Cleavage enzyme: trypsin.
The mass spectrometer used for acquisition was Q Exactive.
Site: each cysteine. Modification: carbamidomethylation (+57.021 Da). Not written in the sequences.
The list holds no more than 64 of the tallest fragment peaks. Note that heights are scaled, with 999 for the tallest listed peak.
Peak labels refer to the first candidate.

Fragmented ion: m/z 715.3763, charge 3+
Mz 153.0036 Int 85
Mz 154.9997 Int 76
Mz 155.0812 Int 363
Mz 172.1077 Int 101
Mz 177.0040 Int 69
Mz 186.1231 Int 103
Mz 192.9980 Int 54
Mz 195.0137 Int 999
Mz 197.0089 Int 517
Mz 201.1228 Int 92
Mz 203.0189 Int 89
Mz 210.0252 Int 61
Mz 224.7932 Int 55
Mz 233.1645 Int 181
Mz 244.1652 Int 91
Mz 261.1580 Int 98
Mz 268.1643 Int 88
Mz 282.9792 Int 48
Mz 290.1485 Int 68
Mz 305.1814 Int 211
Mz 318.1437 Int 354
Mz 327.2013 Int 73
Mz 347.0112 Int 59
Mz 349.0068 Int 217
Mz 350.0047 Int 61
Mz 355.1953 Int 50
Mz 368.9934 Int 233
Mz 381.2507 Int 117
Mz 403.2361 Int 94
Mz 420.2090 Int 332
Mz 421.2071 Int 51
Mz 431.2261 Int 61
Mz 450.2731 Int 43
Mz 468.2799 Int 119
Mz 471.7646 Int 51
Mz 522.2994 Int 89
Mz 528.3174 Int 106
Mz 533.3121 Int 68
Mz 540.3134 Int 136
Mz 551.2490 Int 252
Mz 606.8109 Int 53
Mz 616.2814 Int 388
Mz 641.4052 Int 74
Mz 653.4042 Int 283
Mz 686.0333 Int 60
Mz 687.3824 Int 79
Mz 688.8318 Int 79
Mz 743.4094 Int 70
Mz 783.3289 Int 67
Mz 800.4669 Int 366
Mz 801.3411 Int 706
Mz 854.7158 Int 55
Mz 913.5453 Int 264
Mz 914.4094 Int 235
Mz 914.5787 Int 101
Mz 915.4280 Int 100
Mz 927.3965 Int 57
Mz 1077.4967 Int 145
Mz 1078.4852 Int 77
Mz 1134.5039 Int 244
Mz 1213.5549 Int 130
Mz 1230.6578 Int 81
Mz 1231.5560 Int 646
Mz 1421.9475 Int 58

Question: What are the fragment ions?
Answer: 155.0812 internal PG; 186.1231 b2; 201.1228 internal LS; 233.1645 internal IF-CO; 261.1580 internal IF; 268.1643 internal PGI; 305.1814 y3; 318.1437 internal PGY; 327.2013 b7^2; 355.1953 internal SPGI; 381.2507 internal PGII; 420.2090 y4; 421.2071 internal GYLS; 431.2261 internal IPGY; 522.2994 b6-H2O; 528.3174 internal PGIIF; 540.3134 b6; 551.2490 y5; 616.2814 y11^2; 641.4052 internal PGIIFI; 653.4042 b7; 783.3289 y7-H2O; 800.4669 b8; 801.3411 y7; 913.5453 b9; 1077.4967 y9; 1134.5039 y10; 1213.5549 y11-H2O; 1231.5560 y11

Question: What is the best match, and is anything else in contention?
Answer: GKSPGIIFIPGYLSYMN[Deamidated]GTK, probability 99%

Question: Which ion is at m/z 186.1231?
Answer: The signal at m/z 186.1231 is annotated b2: the first 2 residues (GK), charge 1+.

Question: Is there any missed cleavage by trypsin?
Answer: 1, namely after K2.

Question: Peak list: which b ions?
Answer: b2, b6, b7, b8 and b9.